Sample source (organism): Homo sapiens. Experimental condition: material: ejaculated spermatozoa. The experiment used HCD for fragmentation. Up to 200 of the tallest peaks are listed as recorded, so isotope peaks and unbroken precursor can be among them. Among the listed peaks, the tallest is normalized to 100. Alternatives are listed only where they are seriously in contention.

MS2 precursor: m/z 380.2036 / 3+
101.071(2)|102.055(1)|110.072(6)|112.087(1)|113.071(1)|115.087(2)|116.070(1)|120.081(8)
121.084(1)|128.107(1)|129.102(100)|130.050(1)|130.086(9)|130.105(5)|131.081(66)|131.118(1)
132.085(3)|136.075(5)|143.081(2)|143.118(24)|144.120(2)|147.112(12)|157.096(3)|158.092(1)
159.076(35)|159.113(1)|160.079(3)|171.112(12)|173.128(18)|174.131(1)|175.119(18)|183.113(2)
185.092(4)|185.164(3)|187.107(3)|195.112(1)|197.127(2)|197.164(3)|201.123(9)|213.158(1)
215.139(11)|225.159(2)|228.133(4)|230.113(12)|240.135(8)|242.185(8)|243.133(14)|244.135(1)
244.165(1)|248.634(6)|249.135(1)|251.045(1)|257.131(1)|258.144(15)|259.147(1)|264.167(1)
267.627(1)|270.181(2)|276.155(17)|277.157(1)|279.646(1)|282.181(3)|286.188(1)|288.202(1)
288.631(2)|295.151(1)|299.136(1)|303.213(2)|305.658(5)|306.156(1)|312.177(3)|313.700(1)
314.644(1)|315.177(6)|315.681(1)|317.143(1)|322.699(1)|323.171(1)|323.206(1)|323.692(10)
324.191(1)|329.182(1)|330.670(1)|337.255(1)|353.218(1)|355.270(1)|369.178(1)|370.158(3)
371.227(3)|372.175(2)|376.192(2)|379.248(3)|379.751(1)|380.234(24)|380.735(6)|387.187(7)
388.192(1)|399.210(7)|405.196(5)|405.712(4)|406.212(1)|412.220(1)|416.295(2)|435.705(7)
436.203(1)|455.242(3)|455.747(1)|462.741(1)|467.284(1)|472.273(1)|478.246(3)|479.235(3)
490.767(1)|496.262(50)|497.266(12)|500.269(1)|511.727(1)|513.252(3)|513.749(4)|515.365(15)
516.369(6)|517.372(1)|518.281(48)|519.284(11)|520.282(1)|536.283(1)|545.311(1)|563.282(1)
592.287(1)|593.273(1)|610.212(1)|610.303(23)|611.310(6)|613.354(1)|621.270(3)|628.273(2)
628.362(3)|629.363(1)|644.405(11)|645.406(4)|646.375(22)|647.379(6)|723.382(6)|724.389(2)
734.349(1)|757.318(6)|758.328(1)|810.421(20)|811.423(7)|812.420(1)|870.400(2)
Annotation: [(131.08, "a2"), (496.26, "y4"), (159.08, "b2"), (610.30, "y5"), (810.42, "y7"), (175.12, "y1"), (258.14, "int AVS"), (497.27, "y4 isotope"), (230.11, "b3"), (240.14, "int AVS-H2O"), (811.42, "y7 isotope"), (399.21, "y3"), (248.63, "y4++"), (723.38, "y6"), (110.07, "imm(H)"), (611.31, "y5 isotope"), (305.66, "y5++"), (405.71, "y7++"), (312.18, "y2"), (132.09, "a2 isotope"), (478.25, "y4-H2O"), (371.23, "int AVSL"), (160.08, "b2 isotope"), (479.24, "y4-NH3"), (455.24, "y8++"), (724.39, "y6 isotope"), (259.15, "int AVS isotope"), (593.27, "y5-NH3"), (299.14, "int NPS"), (412.22, "int SLNP"), (455.75, "y8++ isotope"), (406.21, "y7++ isotope"), (158.09, "y1-NH3"), (112.09, "imm(R-NH3)"), (295.15, "y2-NH3"), (329.18, "b4"), (490.77, "y9++"), (812.42, "y7 2nd isotope"), (249.14, "y4++ isotope"), (592.29, "y5-H2O")]
Best hit: SAAVSLNPSHR
Conf.: firm, 99%
Alternative assignments: none in contention
Mods: none
Elemental formula: C47H79N17O16
Matched intensity: 38%
Cleavages seen: 9 of 10
Precursor neutral mass: 1137.589 Da